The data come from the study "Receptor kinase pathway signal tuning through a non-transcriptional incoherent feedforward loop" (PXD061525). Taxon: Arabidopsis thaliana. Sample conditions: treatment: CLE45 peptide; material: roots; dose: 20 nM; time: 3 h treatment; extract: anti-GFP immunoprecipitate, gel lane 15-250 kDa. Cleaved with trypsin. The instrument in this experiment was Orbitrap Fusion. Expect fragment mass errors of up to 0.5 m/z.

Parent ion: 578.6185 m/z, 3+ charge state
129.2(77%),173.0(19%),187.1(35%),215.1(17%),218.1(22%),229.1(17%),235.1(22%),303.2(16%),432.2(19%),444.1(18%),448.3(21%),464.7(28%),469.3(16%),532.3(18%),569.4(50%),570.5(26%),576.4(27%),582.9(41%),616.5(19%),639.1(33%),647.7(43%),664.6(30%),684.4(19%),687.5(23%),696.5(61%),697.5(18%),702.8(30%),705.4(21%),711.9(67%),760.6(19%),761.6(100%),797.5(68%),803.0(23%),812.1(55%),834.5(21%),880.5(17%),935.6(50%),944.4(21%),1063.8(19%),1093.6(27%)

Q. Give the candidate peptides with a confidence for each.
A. DVKPHNVM(ox)IDHEQR
Probability correct: 0.99

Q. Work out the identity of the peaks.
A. y2 at 303.2, y3 at 432.2, y4 at 569.4, y5 at 684.4, y6 at 797.5, y7 at 944.4, y10 2+ at 647.7, y11 2+ at 696.5, y12 2+ at 760.6, b2 at 215.1, b8 2+ at 469.3, y10-H2O 2+ at 639.1, y11-H2O 2+ at 687.5, a2 at 187.1, y11 3+ or y7-NH3 2+ at 464.7

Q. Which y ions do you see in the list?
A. y2, y3, y4, y5, y6, y7, y10, y11 and y12.

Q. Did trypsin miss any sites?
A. No.

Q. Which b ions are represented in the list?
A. b2 and b8.